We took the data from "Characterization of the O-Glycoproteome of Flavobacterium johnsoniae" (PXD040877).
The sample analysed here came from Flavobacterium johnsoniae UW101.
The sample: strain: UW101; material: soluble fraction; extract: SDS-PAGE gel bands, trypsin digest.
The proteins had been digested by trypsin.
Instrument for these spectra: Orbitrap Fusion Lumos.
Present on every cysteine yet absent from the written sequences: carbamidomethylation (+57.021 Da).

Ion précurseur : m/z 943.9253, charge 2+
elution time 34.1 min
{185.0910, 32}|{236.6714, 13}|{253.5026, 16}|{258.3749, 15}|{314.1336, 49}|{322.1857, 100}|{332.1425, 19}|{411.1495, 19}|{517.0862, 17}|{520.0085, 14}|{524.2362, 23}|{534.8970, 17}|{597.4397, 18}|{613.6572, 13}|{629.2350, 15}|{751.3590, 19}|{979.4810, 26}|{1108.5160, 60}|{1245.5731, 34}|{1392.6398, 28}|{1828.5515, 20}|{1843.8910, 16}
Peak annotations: y2 at 322.1857 | y4 at 524.2362 | y6 at 751.3590 | y8 at 979.4810 | y9 at 1108.5160 | y10 at 1245.5731 | y11 at 1392.6398 | b3 at 332.1425 | b2-18 at 185.0910 | b3-18 at 314.1336
Possible identities:
#1 TTEYFHEVENISDFR (confidence 0.99)
Chemical formula: C84H119N21O29 | Calculated monoisotopic mass: 1885.8483 Da | Precursor mass error: -6.5 ppm | Explained intensity: 67% | Cleavages seen: 8 of 14 | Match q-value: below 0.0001 | Protein: WbqC-like protein family protein (Fjoh_0207, A5FNG8) | Location: 138-152 | Species: Flavobacterium johnsoniae | Precursor neutral mass: 1885.836 Da